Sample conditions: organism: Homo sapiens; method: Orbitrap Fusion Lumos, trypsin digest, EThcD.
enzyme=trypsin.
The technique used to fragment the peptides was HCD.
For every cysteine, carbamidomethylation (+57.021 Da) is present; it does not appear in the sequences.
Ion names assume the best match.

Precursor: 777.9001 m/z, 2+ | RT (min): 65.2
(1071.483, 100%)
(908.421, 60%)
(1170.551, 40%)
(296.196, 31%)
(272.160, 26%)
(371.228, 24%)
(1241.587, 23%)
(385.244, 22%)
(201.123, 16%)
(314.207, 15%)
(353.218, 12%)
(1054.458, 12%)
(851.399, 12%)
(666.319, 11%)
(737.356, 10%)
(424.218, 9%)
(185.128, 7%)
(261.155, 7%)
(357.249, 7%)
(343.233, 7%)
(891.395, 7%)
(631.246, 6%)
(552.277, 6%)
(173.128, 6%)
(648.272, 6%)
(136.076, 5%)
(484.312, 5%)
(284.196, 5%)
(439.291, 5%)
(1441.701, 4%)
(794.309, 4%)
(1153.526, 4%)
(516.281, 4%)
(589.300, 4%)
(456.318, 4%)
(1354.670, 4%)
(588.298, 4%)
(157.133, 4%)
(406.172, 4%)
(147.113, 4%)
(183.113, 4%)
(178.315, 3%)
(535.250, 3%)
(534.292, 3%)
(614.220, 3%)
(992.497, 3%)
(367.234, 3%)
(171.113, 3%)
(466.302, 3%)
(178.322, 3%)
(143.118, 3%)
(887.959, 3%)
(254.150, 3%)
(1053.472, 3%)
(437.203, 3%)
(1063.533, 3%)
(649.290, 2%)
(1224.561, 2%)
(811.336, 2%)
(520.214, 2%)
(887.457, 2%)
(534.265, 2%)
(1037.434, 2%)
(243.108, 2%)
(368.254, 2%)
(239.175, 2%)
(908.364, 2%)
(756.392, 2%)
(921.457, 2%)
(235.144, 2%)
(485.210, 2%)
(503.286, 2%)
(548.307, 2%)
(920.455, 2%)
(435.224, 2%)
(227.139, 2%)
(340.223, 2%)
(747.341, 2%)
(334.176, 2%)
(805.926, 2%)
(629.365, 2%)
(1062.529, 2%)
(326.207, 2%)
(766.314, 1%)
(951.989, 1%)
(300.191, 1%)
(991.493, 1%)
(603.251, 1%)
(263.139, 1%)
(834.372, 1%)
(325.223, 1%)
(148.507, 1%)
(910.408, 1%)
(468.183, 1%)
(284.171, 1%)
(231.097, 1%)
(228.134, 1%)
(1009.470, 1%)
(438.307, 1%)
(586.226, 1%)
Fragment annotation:
y1 +K: 147.113
y2 +N: 261.155
y3 +Y: 424.218
y4 +Q: 552.277
y5 +N: 666.319
y6 +A: 737.356
y7 +N: 851.399
y8 +G: 908.421
y9 +Y: 1071.483
y10 +V: 1170.551
y11 +A: 1241.587
y12 +L: 1354.670
y13 +S: 1441.701
b2 +IS: 201.123
b3 +L: 314.207
b4 +A: 385.244
b5 +V: 484.312
y4-H2O: 534.265
y4-NH3: 535.250
y5-NH3: 649.290
y7-NH3: 834.372
y8-NH3: 891.395
y9-NH3: 1054.458
y10-NH3: 1153.526
y11-NH3: 1224.561
b2-H2O: 183.113
b3-H2O: 296.196
b4-H2O: 367.234
b5-H2O: 466.302
b6-H2O: 629.365
a2: 173.128
a4: 357.249
a5: 456.318
int(AV-CO): 143.118
int(LA-CO): 157.133
int(AV): 171.113
int(LA): 185.128
int(VY-CO): 235.144
int(NQ): 243.108
int(SLA-H2O): 254.150
int(VY): 263.139
int(SLA): 272.160
int(LAV): 284.196
int(AVY): 334.176
int(SLAV): 371.228
int(NQY): 406.172
int(NQYN): 520.214
Y immonium: 136.076
Ranked matches: {"ISLAVYGNANQYNK": 0.99}
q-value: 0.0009
Observed mass: 1553.786 Da
Cleavage: one end was not made by the enzyme
Residues whose order the peaks leave open: none